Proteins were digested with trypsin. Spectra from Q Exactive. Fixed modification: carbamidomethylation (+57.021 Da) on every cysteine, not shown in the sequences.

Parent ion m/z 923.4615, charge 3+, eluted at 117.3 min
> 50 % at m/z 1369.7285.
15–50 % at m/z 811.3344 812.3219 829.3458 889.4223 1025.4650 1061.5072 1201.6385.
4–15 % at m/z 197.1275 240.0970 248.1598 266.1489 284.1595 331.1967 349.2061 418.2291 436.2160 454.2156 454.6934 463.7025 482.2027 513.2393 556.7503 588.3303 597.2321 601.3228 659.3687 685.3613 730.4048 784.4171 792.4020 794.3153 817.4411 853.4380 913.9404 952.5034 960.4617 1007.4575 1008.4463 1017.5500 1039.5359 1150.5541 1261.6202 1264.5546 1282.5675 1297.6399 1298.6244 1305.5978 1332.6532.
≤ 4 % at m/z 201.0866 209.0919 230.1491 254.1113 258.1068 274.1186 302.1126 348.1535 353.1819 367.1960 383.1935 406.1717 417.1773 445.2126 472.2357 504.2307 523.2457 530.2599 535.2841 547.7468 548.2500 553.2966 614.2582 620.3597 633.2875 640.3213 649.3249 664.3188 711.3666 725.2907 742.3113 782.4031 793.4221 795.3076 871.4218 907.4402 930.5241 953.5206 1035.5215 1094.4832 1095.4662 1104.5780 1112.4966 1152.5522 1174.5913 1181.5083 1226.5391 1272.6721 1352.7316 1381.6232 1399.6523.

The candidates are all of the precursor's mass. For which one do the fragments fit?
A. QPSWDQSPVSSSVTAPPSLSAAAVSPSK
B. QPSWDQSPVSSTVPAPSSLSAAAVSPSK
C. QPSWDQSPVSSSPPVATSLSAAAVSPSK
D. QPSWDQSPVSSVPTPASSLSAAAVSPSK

Option B. The counts of b and y ions that match are 13 for A, 20 for B, 13 for C and 16 for D.

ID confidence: almost certain
Identified fragments: 1369.7285 [y15], 1201.6385 [y13], 812.3219 [b7-NH3], 829.3458 [b7], 811.3344 [b7-H2O], 1025.4650 [b9], 601.3228 [y13++], 817.4411 [y9], 284.1595 [int. SPV], 418.2291 [y4], 1282.5675 [b12-H2O], 331.1967 [y3], 659.3687 [y7], 597.2321 [b5-NH3], 730.4048 [y8], 685.3613 [y15++], 1017.5500 [y11], 1007.4575 [b9-H2O], 482.2027 [b4-NH3], 266.1489 [int. PAP], 197.1275 [int. PV], 1008.4463 [b9-NH3], 588.3303 [y6], 1399.6523 [b13], 725.2907 [b6-NH3], 742.3113 [b6], 1272.6721 [y14], 930.5241 [y10], 1181.5083 [b11-H2O], 353.1819 [int. PAPS], 1104.5780 [y12], 1381.6232 [b13-H2O], 209.0919 [b2-NH3], 553.2966 [int. PAPSSL], 1095.4662 [b10-NH3], 1112.4966 [b10], 274.1186 [int. SW], 614.2582 [b5], 302.1126 [int. WD], 472.2357 [int. PVSST], 1094.4832 [b10-H2O]
Another precursor seems to contribute: EAFSLFDKDGDGTITTK (2+, m/z 922.95): 201.0866 [b2], 248.1598 [y2], 348.1535 [b3], 349.2061 [y3], 620.3597 [y6], 792.4020 [y8], 1035.5215 [y10], 1150.5541 [y11]